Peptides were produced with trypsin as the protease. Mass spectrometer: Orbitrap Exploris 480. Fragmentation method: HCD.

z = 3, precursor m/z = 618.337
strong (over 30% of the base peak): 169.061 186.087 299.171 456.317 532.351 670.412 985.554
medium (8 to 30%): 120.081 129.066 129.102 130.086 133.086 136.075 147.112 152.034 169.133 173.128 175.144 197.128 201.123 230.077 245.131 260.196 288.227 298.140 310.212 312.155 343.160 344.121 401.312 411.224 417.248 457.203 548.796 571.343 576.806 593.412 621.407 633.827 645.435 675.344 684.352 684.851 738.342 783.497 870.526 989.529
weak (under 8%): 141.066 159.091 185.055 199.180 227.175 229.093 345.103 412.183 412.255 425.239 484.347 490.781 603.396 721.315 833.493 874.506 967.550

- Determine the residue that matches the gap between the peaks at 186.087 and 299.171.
  For a gap of 113.084, the match is leucine or isoleucine (L/I), with residue mass 113.084.

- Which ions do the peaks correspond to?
  y1 +K 147.112; y2 +I 260.196; y4 +PV 456.317; y5 +D 571.343; y6 +V 670.412; y7 +I 783.497; y8 +S 870.526; y9 +D 985.554; b2 +GQ 186.087; b3 +L 299.171; b4 +L 412.255; y1-H2O 129.102; y1-NH3 130.086; y9-H2O 967.550; b2-NH3 169.061; b7-NH3 738.342; int(PV-CO) 169.133; int(SI-CO) 173.128; int(PV) 197.128; int(LL-CO) 199.180; int(SI) 201.123; int(LL) 227.175; int(NN) 229.093; int(DN) 230.077; int(PVI) 310.212; int(VDP) 312.155; int(LDN) 343.160; int(DNN) 344.121; int(VDPV) 411.224; int(IVDP) 425.239; int(LDNN) 457.203

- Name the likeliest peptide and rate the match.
  GQLLDNNLDSIVDPVIK, probability 0.99

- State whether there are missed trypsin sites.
  It has none.